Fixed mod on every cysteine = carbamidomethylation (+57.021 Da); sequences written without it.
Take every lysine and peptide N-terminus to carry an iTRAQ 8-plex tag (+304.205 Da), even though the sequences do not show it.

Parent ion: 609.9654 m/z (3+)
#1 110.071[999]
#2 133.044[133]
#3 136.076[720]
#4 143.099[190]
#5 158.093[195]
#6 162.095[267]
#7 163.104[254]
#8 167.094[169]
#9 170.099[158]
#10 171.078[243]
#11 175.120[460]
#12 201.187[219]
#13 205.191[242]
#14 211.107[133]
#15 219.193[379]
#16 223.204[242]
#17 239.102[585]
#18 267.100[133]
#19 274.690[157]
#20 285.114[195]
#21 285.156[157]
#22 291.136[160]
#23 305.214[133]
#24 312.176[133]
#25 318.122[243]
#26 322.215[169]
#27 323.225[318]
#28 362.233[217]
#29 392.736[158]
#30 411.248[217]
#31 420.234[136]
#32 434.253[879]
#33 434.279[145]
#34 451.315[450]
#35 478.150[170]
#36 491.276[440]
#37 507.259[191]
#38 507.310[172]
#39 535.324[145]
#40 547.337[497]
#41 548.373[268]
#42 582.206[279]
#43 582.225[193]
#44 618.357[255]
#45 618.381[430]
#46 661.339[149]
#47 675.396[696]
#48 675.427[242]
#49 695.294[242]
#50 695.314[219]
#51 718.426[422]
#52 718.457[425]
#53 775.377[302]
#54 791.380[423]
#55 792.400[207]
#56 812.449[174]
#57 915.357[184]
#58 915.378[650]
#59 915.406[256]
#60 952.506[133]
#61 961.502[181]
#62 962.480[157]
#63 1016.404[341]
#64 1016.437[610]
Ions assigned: 175.120 y1 +R | 582.206 y4 +SCC | 695.294 y5 +L | 915.378 y7 +GY | 1016.437 y8 +T | 434.253 b1 +E | 547.337 b2 +L | 618.381 b3 +A | 675.396 b4 +G | 812.449 b5 +H | 158.093 y1-NH3 | 318.122 y2-NH3 | 478.150 y3-NH3 | 952.506 b7-H2O | 110.071 imm H | 133.044 imm C(cam) | 136.076 imm Y
Proposed sequence: ELAGHTGYLSCCR
ID confidence: high
Modifications: only the fixed ones | Chemical formula: C69[13C]7H122N23[15N]O24S2 | Calculated mass: 1826.8710 Da | Error: +1.8 ppm | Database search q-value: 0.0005 | Organism: Felis catus | Measured neutral mass: 1826.874 Da

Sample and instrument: The sample derives from Felis catus. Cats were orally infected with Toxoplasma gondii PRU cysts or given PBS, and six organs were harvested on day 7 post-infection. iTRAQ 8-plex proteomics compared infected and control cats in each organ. Conditions of this sample: time: 7 days post-infection. The enzyme used for digestion was trypsin. The mass spectrometer was TripleTOF 5600.